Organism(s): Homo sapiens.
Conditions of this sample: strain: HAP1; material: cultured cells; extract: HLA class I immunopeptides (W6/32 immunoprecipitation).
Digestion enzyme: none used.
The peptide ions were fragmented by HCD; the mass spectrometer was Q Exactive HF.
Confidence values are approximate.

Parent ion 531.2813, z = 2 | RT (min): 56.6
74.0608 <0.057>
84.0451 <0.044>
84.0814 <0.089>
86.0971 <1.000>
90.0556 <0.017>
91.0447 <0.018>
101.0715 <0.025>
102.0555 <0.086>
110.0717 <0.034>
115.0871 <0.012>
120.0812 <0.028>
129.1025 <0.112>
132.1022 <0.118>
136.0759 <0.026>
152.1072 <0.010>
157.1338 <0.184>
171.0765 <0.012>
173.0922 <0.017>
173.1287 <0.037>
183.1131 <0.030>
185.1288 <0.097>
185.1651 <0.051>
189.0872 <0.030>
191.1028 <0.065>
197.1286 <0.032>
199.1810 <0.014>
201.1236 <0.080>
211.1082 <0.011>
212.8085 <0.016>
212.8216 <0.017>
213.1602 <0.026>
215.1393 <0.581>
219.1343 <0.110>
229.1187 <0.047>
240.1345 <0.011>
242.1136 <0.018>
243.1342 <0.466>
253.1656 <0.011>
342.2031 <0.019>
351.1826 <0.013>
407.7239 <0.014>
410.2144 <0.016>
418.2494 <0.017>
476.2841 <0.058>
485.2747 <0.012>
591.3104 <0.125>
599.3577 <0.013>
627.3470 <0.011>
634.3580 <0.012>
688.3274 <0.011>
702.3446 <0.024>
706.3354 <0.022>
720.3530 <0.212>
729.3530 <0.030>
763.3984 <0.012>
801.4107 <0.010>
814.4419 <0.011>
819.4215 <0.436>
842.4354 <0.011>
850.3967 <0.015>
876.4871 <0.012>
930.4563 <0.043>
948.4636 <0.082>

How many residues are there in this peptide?
Number of residues: 9.

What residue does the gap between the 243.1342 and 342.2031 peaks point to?
Observed 99.0689, residue mass 99.0684, matched to valine (V).

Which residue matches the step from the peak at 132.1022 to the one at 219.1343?
The residue mass of serine (S) is 87.0320, which matches the gap of 87.0321.

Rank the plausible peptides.
LEVEDRTSL
Match probability: 0.99

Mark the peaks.
74.0608: immonium T, 84.0451: immonium E-H2O, 86.0971: immonium L/I, 102.0555: immonium E, 132.1022: y1, 171.0765: TS-H2O internal, 189.0872: TS internal, 201.1236: y2-H2O, 211.1082: EV-H2O internal, 215.1393: a2, 219.1343: y2, 229.1187: EV internal, 243.1342: b2, 342.2031: b3, 410.2144: y7++, 476.2841: y4, 591.3104: y5, 702.3446: y6-H2O, 720.3530: y6, 801.4107: y7-H2O, 819.4215: y7, 930.4563: b8, 948.4636: y8

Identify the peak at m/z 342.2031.
The signal at m/z 342.2031 corresponds to b3, namely the first 3 residues (LEV), charge 1+.

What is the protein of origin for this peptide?
Spindle and kinetochore-associated protein 3 (SKA3, Q8IX90), residues 322 to 330.

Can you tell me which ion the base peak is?
m/z 86.0971 is identified as immonium L/I, representing the immonium ion of leucine or isoleucine.

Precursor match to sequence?
The m/z should be 531.2773 in theory, so the error is +7.5 ppm.